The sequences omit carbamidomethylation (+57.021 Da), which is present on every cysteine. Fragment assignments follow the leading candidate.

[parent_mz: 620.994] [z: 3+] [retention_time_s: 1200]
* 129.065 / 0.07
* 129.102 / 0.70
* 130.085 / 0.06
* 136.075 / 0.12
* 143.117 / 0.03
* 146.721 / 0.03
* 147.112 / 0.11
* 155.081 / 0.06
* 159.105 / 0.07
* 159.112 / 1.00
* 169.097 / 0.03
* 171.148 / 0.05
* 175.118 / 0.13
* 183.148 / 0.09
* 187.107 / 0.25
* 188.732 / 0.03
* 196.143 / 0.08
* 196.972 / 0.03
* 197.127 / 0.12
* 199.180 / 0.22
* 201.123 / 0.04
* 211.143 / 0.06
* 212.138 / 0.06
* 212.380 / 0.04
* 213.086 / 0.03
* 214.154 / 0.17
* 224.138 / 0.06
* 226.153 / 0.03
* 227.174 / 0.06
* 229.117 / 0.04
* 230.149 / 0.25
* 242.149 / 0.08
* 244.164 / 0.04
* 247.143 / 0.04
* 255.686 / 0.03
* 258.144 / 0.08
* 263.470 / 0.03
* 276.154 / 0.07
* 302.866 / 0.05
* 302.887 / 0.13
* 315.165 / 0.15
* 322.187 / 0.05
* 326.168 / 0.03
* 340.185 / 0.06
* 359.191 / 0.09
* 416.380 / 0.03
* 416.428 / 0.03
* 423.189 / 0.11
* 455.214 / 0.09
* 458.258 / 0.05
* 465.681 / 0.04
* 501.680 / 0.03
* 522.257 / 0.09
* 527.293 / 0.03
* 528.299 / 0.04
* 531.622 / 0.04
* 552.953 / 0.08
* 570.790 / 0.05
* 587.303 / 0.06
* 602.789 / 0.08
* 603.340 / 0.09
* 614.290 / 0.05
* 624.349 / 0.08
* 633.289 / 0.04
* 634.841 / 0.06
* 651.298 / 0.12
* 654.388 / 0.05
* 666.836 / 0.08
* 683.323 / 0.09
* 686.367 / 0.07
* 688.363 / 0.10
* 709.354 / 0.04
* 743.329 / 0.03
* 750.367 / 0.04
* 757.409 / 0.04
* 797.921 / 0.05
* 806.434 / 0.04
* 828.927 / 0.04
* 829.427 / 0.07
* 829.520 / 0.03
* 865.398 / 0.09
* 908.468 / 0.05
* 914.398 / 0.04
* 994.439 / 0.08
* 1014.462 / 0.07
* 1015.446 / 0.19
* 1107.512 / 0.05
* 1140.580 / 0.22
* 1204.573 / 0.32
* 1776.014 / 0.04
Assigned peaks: y1-H2O at 129.102, y1-NH3 at 130.085, y1 at 147.112, a2 at 159.112, b2-H2O at 169.097, b2 at 187.107, y2-H2O at 258.144, y2 at 276.154, b3 at 315.165, PLE internal at 340.185, y3-CH4SO at 359.191, y3 at 423.189, PLED internal at 455.214, y4-CH4SO at 458.258, y4 at 522.257, y10-CH4SO^2+ at 570.790, y5-CH4SO at 587.303, y10^2+ at 602.789, y5-H2O at 633.289, y11-CH4SO^2+ at 634.841, y5 at 651.298, y11^2+ at 666.836, PLEDVE internal at 683.323, y6-CH4SO at 686.367, y6 at 750.367, y14-H2O^2+ at 828.927, y14-H2O^2+ M+1 at 829.427, y7 at 865.398, y8 at 994.439, y9 at 1107.512, y10-CH4SO at 1140.580, y10 at 1204.573
Assignment: SVQITKPLEDVEVM(ox)EK
Confidence: 99%
Alternative assignments: none close
Modifications: oxidation on M14; Theoretical neutral mass: 1859.9550 Da; Explained intensity: 54%; Cleavages seen: 13 of 15; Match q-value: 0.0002; Species: Mus musculus; Residues the ladder does not order: S1-V2, I4-T5

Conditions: Biological source: Mus musculus. Co-immunoprecipitation proteomics from mouse hearts to examine interaction partners of BCKDH complex component DBT and of MCCA in wild type versus mitolnc-deficient mice. Specific antibody pull-downs are compared with IgG control pull-downs, with three biological replicates per group, each analysed as several runs. Heart lysates in RIPA buffer immunoprecipitated with anti-DBT, anti-MCCA or IgG on protein G beads; tryptic peptides analysed label-free by nanoLC C18 on Q Exactive HF, positive ESI, data-dependent acquisition. Sample details: genotype: wild type; treatment: anti-MCCA antibody pull-down. The proteins were cleaved with trypsin. Fragmented by HCD.